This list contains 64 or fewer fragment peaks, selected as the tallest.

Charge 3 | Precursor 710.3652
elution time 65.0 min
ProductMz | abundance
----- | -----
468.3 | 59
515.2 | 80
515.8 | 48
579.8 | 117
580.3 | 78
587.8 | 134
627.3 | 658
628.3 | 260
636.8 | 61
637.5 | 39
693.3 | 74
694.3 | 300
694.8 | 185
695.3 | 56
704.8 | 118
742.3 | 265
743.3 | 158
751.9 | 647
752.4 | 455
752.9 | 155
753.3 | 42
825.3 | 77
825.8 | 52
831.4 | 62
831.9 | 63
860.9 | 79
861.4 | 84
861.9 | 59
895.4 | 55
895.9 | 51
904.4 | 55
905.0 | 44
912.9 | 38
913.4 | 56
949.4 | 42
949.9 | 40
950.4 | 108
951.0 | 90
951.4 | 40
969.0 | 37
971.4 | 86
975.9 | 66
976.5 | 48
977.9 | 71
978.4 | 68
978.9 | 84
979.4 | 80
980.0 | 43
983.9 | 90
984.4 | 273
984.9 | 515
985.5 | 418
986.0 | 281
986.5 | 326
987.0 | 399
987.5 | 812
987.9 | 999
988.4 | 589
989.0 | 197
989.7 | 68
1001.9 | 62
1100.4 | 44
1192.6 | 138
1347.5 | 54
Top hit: (tmtpro)-YK(tmtpro)EENDDFASFR
Estimated confidence: confident, 99%
Calculated mass: 2128.0722 Da | Error: +0.7 ppm | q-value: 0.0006 | Order taken from the database: K2-E3
Ions assigned: y5 at 627.3 | y6 at 742.3 | y8 at 971.4 | y9 at 1100.4 | y11 2+ at 831.4 | b1 at 468.3 | b3 2+ at 515.2 | b4 2+ at 579.8 | b5 2+ at 636.8 | b6 2+ at 694.3 | b7 2+ at 751.9 | b8 2+ at 825.3 | b9 2+ at 861.4 | b10 2+ at 904.4 | b11 2+ at 977.9 | y5 iso1 at 628.3 | y6 iso1 at 743.3

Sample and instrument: Sample: Macaca mulatta. Experimental condition: run type: fraction series; material: seminal fluid; mixed conditions: pre-THC, moderate THC, heavy THC and post-discontinuation samples plus pooled reference. Cleavage enzyme: trypsin. These spectra were measured on Orbitrap Fusion. MS2 resolution: low (0.5 m/z tolerance).